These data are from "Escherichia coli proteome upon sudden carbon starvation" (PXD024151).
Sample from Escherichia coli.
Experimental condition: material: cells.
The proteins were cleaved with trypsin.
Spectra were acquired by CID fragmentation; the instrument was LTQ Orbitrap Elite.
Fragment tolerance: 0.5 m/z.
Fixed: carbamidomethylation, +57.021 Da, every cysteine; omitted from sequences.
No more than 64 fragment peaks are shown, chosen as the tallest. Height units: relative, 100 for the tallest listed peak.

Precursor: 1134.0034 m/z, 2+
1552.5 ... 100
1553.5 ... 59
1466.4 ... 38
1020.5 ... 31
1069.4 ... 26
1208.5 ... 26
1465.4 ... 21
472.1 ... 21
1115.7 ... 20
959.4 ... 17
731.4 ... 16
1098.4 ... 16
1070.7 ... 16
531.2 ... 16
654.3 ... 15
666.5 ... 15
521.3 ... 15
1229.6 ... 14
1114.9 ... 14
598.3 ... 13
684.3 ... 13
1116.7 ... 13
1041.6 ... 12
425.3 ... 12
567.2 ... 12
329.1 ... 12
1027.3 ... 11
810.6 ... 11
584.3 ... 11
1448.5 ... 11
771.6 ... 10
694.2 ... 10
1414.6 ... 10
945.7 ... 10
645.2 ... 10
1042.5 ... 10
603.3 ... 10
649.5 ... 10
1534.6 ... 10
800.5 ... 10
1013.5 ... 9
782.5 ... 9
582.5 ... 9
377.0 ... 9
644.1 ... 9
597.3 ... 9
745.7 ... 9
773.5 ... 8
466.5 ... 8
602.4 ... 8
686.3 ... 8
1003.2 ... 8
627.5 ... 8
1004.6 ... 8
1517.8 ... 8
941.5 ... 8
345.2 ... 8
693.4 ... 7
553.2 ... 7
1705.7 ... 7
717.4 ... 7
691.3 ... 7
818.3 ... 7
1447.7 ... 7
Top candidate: TINDSAISEQGMCEEEQVAR
Match confidence: confident, 99%
PTMs: only the fixed ones; Formula: C89H147N27O38S2; Precursor mass error: +3.6 ppm; Bond coverage: 9 of 19; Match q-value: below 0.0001; Observed mass: 2265.992 Da; Order not shown by the fragments: T1-I2, D4-S5, A6-I7, E9-Q10, G11-M12, C13-E14, E15-Q17, V18-R20
Peak identities:
m/z 329.1: b3
m/z 345.2: y3
m/z 531.2: b5
m/z 584.3: b6-H2O or y5-H2O
m/z 602.4: y5 or b6
m/z 731.4: y6
m/z 1020.5: y8
m/z 1027.3: y18++
m/z 1041.6: b10-H2O
m/z 1098.4: b11-H2O
m/z 1208.5: y10
m/z 1229.6: b12-H2O
m/z 1447.7: y12-H2O
m/z 1448.5: y12-NH3
m/z 1465.4: y12
m/z 1534.6: y13-H2O
m/z 1552.5: y13
m/z 1553.5: y13 iso1